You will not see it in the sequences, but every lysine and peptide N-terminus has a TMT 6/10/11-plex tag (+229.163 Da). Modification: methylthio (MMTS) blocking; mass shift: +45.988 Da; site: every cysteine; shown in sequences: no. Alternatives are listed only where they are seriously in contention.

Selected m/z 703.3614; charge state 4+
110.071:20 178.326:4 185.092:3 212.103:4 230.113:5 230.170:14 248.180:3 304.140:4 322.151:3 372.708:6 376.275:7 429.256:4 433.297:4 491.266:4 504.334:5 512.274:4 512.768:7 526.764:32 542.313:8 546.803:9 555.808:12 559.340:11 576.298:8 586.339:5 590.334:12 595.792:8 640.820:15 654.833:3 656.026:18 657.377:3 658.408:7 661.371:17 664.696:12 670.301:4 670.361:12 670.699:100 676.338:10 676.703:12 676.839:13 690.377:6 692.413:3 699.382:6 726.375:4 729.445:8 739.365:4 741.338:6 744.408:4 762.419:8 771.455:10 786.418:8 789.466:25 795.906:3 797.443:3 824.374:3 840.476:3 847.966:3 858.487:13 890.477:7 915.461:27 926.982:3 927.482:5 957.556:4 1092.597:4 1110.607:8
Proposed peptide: SSSVATQQTTLSSIPS(ph)HPSTAGK
Confidence: 0.50
Could also be: SSSVATQQTTLSS(ph)IPSHPSTAGK, 0.25; SSSVATQQTTLS(ph)SIPSHPSTAGK, 0.20
Ions assigned (first sequence):
| m/z | ion |
|---|---|
| 789.466 | y6 |
| 110.071 | imm H |
| 661.371 | b5 |
| 230.170 | tag ion |
| 590.334 | b4 |
| 771.455 | y6-H2O |
| 546.803 | y9-H3PO4(2+) |
| 595.792 | y9(2+) |
| 762.419 | b6 |
| 376.275 | y1 |
| 890.477 | b7 |
| 690.377 | y12-H3PO4(2+) |
| 230.113 | internal TAG |
| 504.334 | y3 |
| 1092.597 | y9-H3PO4 |
| 744.408 | b6-H2O |
| 304.140 | internal HPS-H2O |
| 212.103 | internal TAG-H2O |
| 739.365 | y12(2+) |
| 433.297 | y2 |
| 491.266 | b3 |
| 692.413 | y5 |
| 322.151 | internal HPS |
| 795.906 | y13(2+) |
| 797.443 | y14-H3PO4(2+) |
| 847.966 | y15-H3PO4(2+) |

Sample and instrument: Organism(s): Mus musculus. Recorded for this sample: strain: C57BL/6J; material: quadriceps muscle; extract: TiO2 phosphopeptide enrichment (acetyl-lysine flow-through); sex: female; mixed groups: young, aged, aged + Corylin, pooled reference. The protease used was trypsin. The mass spectrometer used for acquisition was Orbitrap Fusion Lumos.